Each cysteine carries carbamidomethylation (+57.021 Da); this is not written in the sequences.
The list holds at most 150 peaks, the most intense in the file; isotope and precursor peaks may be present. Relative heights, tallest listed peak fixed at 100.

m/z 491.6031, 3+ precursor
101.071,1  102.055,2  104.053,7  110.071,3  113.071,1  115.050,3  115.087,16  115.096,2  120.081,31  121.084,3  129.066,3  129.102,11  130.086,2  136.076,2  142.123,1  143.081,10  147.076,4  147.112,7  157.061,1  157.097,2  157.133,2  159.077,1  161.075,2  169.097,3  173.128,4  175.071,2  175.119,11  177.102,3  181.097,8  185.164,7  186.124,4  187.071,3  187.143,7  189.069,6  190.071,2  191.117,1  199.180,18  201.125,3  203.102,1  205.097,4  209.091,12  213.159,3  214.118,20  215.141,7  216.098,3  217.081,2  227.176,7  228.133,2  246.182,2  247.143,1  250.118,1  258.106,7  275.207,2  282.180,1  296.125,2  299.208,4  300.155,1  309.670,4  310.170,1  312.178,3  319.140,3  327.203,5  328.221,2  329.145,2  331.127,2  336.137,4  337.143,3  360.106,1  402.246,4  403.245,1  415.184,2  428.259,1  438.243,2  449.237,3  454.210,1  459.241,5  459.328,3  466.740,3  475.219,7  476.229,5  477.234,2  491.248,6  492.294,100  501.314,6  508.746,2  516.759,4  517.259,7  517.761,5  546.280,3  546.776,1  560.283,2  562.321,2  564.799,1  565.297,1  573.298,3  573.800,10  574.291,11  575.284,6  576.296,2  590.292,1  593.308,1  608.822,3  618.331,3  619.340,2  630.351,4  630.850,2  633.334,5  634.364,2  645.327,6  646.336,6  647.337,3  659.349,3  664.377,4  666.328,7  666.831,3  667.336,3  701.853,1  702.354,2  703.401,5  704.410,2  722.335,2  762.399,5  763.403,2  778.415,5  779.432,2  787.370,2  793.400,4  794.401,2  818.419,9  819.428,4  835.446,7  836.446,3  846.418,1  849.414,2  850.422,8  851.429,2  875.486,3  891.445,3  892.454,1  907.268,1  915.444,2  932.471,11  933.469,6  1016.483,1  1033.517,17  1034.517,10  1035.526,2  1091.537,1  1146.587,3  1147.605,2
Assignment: GGVILTNDEDLAKK, 99%
Modified residues: none | Monoisotopic mass: 1471.7882 Da | Error: -0.5 ppm | Intensity explained: 25% | Cleavages seen: 10 of 13 | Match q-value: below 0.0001
Ion assignments: {"214.12": "b3", "1033.52": "y9", "932.47": "y8", "129.10": "y1-H2O", "573.80": "y10(2+)", "1034.52": "y9 isotope", "818.42": "y7", "147.11": "y1", "517.26": "y9(2+)", "933.47": "y8 isotope", "327.20": "b4", "517.76": "y9(2+) isotope", "703.40": "y6", "630.35": "y11(2+)", "299.21": "a4", "819.43": "y7 isotope", "186.12": "a3", "115.05": "b2", "459.33": "y4", "466.74": "y8(2+)", "1146.59": "y10", "130.09": "y1-NH3", "630.85": "y11(2+) isotope", "1035.53": "y9 2nd isotope", "915.44": "y8-NH3", "102.06": "Imm-E", "508.75": "y9-NH3(2+)", "275.21": "y2", "331.13": "internal TND", "328.22": "internal ILT", "704.41": "y6 isotope", "1016.48": "y9-NH3", "300.16": "internal DLA", "564.80": "y10-H2O(2+)", "565.30": "y10-H2O(2+) isotope", "360.11": "internal DED"}
Likely co-fragmented peptide: FGNYVQVR, 2+, precursor 491.76. Ions: y1 175.12, b2 205.10, b3 319.14, y3 402.25, y4 501.31, y5 664.38, y6 778.42, y7 835.45

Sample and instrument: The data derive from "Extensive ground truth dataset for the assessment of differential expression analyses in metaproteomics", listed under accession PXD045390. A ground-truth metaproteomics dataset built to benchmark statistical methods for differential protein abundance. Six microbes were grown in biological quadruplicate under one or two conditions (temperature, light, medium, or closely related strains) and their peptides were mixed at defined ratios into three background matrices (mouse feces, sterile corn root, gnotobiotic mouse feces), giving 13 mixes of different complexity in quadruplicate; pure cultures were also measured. Protease: trypsin. Fragmentation by HCD; spectra measured on Orbitrap Exploris 480.